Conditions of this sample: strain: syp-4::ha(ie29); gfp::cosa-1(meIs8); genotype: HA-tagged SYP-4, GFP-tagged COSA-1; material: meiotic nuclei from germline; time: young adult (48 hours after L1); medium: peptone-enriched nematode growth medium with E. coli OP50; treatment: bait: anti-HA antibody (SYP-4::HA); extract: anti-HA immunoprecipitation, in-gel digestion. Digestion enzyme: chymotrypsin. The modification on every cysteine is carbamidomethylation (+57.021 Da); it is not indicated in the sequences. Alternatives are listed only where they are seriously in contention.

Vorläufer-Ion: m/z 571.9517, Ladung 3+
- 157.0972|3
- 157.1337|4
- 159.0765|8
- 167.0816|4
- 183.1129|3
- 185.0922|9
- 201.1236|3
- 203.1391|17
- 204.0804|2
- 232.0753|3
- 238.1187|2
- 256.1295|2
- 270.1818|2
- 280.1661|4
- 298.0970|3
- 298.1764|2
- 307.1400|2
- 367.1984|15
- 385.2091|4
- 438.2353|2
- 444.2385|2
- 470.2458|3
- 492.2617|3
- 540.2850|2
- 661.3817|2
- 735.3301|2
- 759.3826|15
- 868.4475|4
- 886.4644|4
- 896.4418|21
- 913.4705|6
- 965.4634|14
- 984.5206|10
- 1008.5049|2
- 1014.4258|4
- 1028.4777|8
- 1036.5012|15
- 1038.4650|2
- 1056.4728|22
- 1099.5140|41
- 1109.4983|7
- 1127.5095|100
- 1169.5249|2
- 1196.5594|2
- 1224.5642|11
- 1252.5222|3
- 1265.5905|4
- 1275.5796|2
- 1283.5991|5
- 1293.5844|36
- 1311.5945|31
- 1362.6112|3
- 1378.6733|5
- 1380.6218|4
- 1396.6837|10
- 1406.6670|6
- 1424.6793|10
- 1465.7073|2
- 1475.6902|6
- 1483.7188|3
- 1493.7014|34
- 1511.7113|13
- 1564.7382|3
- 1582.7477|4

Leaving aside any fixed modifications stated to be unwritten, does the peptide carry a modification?
Negative.

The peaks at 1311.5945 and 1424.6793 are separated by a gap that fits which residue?
The residue matching the gap of 113.0848 is leucine or isoleucine (L/I), residue mass 113.0841.

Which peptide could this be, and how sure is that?
* IKDRMDHCAPSLSAL, 99%

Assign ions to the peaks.
ion	m/z
y2	203.1391
b6	759.3826
b7	896.4418
b8	1056.4728
b9	1127.5095
b10	1224.5642
b11	1311.5945
b12	1424.6793
b13	1511.7113
b14	1582.7477
b8-H2O	1038.4650
b9-H2O	1109.4983
b11-H2O	1293.5844
b12-H2O	1406.6670
b13-H2O	1493.7014
b14-H2O	1564.7382
a7	868.4475
a8	1028.4777
a9	1099.5140
a11	1283.5991
a12	1396.6837
a13	1483.7188
int. PS-CO	157.0972
int. SA	159.0765
int. PS-H2O	167.0816
int. SL-H2O	183.1129
int. PS	185.0922
int. SL	201.1236
int. CA-CO	204.0804
int. CA	232.0753
int. APS-H2O	238.1187
int. APS	256.1295
int. PSL-H2O	280.1661
int. HC	298.0970
int. PSL	298.1764
int. PSLS	385.2091

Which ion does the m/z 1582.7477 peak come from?
You are looking at b14 at m/z 1582.7477, which corresponds to the first 14 residues (IKDRMDHCAPSLSA), charge 1+.